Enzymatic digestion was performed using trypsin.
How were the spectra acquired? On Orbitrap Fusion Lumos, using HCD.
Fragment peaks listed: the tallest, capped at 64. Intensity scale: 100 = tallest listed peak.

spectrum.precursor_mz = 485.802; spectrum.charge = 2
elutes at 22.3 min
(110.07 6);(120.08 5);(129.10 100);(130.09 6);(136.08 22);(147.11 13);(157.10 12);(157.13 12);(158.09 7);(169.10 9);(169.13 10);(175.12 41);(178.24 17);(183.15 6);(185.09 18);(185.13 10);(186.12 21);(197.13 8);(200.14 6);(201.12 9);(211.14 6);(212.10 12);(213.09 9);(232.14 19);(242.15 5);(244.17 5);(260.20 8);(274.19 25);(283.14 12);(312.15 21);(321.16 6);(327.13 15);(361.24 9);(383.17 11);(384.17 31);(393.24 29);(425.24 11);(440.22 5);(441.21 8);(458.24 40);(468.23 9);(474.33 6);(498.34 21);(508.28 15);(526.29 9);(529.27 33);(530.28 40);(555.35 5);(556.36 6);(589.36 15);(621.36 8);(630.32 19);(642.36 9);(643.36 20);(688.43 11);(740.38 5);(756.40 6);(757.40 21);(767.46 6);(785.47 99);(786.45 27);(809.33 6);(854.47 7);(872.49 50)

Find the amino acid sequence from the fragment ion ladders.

The precursor has m/z 485.802 and charge 2+, which gives a neutral mass of 969.589 Da.

The y ions, taken from the C-terminus, build up from water plus a proton (19.018):
y1 147.11: +128.09 = K
y2 260.20: +113.09 = L/I
y3 361.24: +101.04 = T
y4 474.33: +113.09 = L/I
y5 589.36: +115.03 = D
y6 688.43: +99.07 = V
y7 785.47: +97.04 = P
Interval from the last y ion to the full peptide (MH+): 185.13 = a gap, perhaps G + K

These steps get as far as [185.13]PVDLTLK, leaving the gaps open. Read L as L or I.

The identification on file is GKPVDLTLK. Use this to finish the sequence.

GK accounts for the 185.13 gap (calc. 185.116).
The peptide's calculated mass is 969.586 Da.

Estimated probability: 99%
Peak assignments: {"y1-H2O": 129.10, "y1-NH3": 130.09, "y1": 147.11, "b2-NH3": 169.10, "b2": 186.12, "y2": 260.20, "int. PVD": 312.15, "y3": 361.24, "y7++": 393.24, "int. PVDL": 425.24, "y4": 474.33, "int. PVDLT": 526.29, "y5": 589.36, "y6": 688.43, "y7-H2O": 767.46, "y7": 785.47}
Further peaks fit a co-eluting peptide: DPNLAPEGR [z=2] - y1 175.12, b2 213.09, y2 232.14, b3 327.13, b4 440.22, y4 458.24, y5 529.27, y6 642.36, y7 756.40